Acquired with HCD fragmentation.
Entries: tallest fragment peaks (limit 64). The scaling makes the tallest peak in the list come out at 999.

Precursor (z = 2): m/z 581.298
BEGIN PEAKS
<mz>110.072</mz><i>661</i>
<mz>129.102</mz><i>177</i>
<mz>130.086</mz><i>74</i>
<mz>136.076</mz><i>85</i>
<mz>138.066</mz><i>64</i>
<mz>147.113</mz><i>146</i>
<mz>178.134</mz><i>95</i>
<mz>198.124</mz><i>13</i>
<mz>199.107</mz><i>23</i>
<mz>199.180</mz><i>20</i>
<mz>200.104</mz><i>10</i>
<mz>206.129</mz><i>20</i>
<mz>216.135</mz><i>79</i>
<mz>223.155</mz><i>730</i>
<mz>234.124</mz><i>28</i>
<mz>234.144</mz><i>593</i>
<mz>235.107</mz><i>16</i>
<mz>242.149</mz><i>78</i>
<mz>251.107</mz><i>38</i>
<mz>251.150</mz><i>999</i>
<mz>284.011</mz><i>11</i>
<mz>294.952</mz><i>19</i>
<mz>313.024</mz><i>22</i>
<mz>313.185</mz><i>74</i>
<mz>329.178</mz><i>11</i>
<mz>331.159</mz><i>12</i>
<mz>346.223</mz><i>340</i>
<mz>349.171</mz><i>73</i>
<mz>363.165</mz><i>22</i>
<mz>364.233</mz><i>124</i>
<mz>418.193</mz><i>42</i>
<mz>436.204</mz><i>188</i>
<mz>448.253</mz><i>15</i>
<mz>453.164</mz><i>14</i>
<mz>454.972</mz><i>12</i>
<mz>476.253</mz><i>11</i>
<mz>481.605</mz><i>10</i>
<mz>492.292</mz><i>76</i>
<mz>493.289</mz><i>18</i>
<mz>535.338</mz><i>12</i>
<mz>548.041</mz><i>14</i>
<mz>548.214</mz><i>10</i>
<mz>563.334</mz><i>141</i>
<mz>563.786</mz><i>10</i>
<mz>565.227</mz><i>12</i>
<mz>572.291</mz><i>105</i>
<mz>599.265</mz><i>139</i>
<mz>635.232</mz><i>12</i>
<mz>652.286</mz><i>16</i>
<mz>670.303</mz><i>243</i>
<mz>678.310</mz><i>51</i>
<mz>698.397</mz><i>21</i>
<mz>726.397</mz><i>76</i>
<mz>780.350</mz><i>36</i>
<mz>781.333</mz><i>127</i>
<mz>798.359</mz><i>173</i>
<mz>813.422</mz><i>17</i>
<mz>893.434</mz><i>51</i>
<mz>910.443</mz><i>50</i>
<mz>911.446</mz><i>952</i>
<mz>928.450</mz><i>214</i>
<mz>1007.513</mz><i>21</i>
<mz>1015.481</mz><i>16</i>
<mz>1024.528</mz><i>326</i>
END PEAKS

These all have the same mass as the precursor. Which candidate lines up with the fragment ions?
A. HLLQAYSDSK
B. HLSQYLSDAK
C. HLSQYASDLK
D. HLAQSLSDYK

Option A: HLLQAYSDSK. The number of matched b and y ions is 17 for A, 5 for B, 5 for C and 5 for D.

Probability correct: 0.99
Peak identities: Imm-H (110.072), y1-18 (129.102), y1-17 (130.086), Imm-Y (136.076), y1 (147.113), int(QA) (200.104), y2-18 (216.135), a2 (223.155), y2 (234.144), int(AY) (235.107), int(LQ) (242.149), b2 (251.150), int(LQA) (313.185), y3-18 (331.159), b3-18 (346.223), y3 (349.171), int(QAY) (363.165), b3 (364.233), y4-18 (418.193), y4 (436.204), int(YSDS) (453.164), int(LQAY) (476.253), b4 (492.292), a5 (535.338), b5 (563.334), prec-18^2 (572.291), y5 (599.265), y6-18 (652.286), y6 (670.303), a6 (698.397), b6 (726.397), y7-18 (780.350), y7-17 (781.333), y7 (798.359), b7 (813.422), y8-18 (893.434), b8-18 (910.443), y8 (911.446), b8 (928.450), b9 (1015.481), y9 (1024.528)